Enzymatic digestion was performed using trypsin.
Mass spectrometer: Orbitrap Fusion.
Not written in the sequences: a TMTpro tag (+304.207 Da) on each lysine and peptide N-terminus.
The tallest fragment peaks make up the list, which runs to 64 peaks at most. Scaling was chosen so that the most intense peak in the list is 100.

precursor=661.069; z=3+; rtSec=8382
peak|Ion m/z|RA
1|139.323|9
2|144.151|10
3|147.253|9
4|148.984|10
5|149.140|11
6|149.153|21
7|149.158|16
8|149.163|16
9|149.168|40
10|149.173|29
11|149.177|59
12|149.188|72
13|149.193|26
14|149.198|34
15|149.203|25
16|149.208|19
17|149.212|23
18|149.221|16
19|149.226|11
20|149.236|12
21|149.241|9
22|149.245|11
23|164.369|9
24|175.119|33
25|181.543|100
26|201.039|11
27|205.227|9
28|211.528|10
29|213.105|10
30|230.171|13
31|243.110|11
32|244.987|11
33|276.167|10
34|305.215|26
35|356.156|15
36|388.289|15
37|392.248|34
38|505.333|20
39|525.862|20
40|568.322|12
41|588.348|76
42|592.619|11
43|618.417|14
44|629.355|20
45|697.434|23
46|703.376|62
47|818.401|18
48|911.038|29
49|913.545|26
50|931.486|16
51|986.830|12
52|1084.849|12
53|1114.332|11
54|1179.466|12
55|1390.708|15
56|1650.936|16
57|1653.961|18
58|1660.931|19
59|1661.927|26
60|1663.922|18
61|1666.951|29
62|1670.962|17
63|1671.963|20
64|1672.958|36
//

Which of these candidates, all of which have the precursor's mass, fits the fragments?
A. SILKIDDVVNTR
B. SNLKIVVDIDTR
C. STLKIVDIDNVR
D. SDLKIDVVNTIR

A: SILKIDDVVNTR.

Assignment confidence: very strong
Peak identities:
175.119 → y1
276.167 → y2
305.215 → whole tag
392.248 → b1
505.333 → b2
525.862 → b4^2
588.348 → y5
618.417 → b3
697.434 → b7^2
703.376 → y6
818.401 → y7
931.486 → y8